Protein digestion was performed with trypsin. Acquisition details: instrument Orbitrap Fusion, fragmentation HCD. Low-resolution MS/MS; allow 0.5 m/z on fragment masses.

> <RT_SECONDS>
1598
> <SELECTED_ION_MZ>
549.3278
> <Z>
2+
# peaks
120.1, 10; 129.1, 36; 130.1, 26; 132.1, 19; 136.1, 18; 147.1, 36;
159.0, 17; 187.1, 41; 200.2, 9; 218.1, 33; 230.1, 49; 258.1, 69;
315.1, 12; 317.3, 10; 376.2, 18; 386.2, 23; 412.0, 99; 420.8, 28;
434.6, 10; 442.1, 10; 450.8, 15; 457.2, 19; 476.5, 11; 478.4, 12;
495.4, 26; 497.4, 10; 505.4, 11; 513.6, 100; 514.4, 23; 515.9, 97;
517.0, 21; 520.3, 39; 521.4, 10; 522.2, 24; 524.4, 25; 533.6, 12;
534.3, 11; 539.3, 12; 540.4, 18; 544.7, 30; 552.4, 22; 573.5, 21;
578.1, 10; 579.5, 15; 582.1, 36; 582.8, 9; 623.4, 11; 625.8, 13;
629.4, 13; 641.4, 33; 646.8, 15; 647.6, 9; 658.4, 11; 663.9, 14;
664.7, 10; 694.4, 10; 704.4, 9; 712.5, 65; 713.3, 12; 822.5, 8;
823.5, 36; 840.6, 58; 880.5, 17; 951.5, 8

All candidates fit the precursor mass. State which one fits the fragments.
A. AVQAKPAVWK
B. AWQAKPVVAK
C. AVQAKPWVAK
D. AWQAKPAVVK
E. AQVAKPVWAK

B
Matched fragment ions of the b and y series: 4 for A, 14 for B, 7 for C, 11 for D and 8 for E.

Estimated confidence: confident
What each peak is: 129.1 = y(1)-H2O, 147.1 = y(1), 159.0 = immonium W, 200.2 = y(2)-H2O, 218.1 = y(2), 230.1 = a(2), 258.1 = b(2), 317.3 = y(3), 386.2 = b(3), 420.8 = y(8)²⁺, 457.2 = b(4), 540.4 = precursor-H2O²⁺, 641.4 = y(6), 712.5 = y(7), 713.3 = y(7) isotope, 823.5 = y(8)-NH3, 840.6 = y(8), 880.5 = b(8), 951.5 = b(9)